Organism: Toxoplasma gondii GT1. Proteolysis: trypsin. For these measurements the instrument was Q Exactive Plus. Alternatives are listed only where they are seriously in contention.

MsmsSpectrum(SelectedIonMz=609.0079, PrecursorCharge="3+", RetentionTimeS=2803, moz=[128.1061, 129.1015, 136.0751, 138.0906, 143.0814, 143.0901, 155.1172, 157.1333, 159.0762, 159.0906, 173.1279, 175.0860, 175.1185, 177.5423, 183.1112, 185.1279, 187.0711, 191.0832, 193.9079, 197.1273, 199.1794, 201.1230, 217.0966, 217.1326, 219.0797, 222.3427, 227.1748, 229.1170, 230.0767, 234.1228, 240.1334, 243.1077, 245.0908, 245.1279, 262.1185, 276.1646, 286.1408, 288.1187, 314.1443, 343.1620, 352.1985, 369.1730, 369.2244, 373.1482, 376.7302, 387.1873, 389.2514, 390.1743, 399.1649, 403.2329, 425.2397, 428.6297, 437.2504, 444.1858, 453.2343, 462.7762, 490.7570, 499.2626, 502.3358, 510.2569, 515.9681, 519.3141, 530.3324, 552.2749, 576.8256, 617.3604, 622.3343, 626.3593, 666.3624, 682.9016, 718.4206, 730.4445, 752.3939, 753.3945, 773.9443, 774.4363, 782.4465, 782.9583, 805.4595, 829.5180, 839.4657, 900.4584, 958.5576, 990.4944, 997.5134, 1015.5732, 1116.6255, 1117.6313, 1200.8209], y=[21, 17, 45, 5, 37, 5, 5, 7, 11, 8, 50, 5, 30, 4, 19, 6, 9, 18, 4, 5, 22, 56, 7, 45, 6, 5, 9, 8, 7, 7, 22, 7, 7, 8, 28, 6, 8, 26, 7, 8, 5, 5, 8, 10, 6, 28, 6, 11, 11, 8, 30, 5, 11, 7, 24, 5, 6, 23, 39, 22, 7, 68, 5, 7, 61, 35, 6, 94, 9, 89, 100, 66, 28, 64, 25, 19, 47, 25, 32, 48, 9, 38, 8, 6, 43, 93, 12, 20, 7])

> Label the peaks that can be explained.
y1 (175.1185), y3 (369.2244), y7^2+ (376.7302), y9^2+ (462.7762), y10^2+ (519.3141), y11^2+ (576.8256), y12^2+ (626.3593), y13^2+ (682.9016), y14^2+ (718.4206), y15^2+ (782.4465), y16^2+ (839.4657), b2 (262.1185), b3 (390.1743), y3-NH3 (352.1985), y6-NH3 (622.3343), y12-H2O^2+ (617.3604), y15-NH3^2+ (773.9443), b2-NH3 (245.0908), b3-NH3 (373.1482), b4-NH3 (444.1858), a2 (234.1228), int(NQA) (314.1443)

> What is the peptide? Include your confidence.
FNQALVDLTALGGRPPR
Estimated confidence: very strong, 99%
Also possible: none found

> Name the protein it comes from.
Signal recognition particle receptor alpha subunit (TGGT1_280610, S7UTQ2), residues 483 to 499.

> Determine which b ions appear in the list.
b2 and b3.

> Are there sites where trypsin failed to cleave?
None present.

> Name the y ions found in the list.
y1, y3, y7, y9, y10, y11, y12, y13, y14, y15 and y16.